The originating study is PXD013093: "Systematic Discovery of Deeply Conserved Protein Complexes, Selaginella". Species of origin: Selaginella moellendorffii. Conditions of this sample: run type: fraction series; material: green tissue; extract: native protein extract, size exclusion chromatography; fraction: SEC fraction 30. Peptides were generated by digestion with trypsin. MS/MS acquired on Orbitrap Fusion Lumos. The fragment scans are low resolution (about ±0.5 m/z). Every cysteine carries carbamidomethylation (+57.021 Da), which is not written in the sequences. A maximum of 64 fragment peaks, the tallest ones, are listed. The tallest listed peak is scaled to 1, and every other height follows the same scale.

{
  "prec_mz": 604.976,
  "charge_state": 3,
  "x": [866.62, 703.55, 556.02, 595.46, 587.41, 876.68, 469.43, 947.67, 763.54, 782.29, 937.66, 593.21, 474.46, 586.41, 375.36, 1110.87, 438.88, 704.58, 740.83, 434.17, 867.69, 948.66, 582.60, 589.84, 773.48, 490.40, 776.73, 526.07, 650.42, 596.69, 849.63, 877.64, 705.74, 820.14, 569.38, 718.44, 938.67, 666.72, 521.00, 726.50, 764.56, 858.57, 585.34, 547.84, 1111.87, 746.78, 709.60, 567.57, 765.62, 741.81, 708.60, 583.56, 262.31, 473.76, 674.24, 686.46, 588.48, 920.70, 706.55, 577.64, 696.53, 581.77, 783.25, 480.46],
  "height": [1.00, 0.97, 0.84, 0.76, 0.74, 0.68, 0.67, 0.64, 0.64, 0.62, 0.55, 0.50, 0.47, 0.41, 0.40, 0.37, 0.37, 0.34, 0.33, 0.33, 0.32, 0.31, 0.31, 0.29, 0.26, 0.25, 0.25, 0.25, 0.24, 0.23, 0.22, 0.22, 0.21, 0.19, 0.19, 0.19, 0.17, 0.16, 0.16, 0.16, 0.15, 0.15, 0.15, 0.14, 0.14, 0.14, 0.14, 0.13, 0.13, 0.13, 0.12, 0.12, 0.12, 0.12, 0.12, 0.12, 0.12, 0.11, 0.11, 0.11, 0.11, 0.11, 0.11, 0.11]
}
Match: SYQAAELIAYVNDISR
Reliability: very high
PTMs: none
Molecular formula: C80H125N21O27
Calculated monoisotopic mass: 1811.9054 Da
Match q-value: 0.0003
Measured neutral mass: 1811.906 Da
Residues whose order the peaks leave open: S1-Y2, Q3-E6, V11-N12
Peak assignments: y2 at 262.31, y3 at 375.36, b8^2 at 438.88, y8^2 at 469.43, b9^2 at 474.46, y4 at 490.40, y9^2 at 526.07, b10^2 at 556.02, y10^2 at 582.60, b6 at 650.42, y6 at 703.55, y6 M+1 at 704.58, b7 at 763.54, b7 M+1 at 764.56, b14^2 at 776.73, y14^2 at 782.29, b15^2 at 820.14, b8-H2O at 858.57, y7 at 866.62, y7 M+1 at 867.69, b8 at 876.68, b8 M+1 at 877.64, y8 at 937.66, y8 M+1 at 938.67, b9 at 947.67, b9 M+1 at 948.66